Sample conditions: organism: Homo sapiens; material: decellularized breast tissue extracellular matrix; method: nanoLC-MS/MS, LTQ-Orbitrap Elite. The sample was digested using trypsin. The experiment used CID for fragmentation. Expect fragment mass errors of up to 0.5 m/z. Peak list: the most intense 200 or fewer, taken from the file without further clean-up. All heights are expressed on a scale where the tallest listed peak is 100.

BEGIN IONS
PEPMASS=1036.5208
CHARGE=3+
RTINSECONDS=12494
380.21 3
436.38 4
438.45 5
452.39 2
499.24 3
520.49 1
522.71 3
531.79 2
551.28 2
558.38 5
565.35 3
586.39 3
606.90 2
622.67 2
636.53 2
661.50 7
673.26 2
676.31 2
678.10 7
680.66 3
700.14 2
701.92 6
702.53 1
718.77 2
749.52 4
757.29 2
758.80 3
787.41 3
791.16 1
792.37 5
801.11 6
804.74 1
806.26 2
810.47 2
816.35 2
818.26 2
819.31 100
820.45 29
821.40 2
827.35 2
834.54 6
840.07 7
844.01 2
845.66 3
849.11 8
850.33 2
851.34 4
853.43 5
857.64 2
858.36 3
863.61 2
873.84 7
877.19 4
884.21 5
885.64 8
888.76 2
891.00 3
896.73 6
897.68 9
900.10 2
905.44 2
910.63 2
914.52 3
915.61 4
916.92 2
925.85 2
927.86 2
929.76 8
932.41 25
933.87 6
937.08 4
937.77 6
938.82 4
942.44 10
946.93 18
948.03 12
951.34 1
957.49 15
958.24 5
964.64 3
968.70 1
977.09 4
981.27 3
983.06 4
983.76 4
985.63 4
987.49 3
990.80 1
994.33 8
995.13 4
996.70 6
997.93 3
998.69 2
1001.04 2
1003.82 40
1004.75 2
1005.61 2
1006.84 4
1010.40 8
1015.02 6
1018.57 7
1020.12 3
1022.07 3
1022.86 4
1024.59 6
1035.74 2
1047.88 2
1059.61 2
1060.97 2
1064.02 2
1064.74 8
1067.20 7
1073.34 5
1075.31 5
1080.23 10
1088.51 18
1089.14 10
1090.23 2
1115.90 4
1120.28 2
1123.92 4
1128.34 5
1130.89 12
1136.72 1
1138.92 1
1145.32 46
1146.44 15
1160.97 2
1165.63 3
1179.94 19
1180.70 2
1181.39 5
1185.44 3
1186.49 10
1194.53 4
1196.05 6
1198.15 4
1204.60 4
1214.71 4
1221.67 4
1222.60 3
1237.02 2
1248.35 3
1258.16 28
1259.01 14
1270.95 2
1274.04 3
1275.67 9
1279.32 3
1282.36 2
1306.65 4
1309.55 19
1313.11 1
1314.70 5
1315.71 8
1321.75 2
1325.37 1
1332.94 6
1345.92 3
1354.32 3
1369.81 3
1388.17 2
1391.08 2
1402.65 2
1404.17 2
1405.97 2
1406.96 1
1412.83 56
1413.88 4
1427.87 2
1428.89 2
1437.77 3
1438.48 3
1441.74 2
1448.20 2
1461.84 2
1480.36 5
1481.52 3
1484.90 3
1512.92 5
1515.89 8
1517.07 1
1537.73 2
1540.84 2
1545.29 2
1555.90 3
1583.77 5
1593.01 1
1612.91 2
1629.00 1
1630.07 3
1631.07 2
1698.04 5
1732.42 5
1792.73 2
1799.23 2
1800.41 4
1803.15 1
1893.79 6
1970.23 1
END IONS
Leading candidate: LGIPVIGVVDTNHSPEGIDYVIPGNDDSSK
Probability: 0.99
Modified residues: none
Precursor error: -1.7 ppm
Matched intensity: 36%
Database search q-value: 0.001
Order taken from the database: L1-I3, P4-I6, G7-V8, D10-T11, N12-H13, P15-I18, Y20-V21, P23-K30
Annotation: b8 = 749.52 | y8 = 819.31 | y8 13C = 820.45 | y9 = 932.41 | y27+++ = 942.44 | b19++ = 957.49 | b11 = 1064.74 | b21++ = 1088.51 | y21++ = 1130.89 | b22++ = 1145.32 | y22++ = 1179.94 | y11 = 1194.53 | y24++ = 1258.16 | y12 = 1309.55 | b13 = 1315.71 | b14 = 1402.65 | y27++ = 1412.83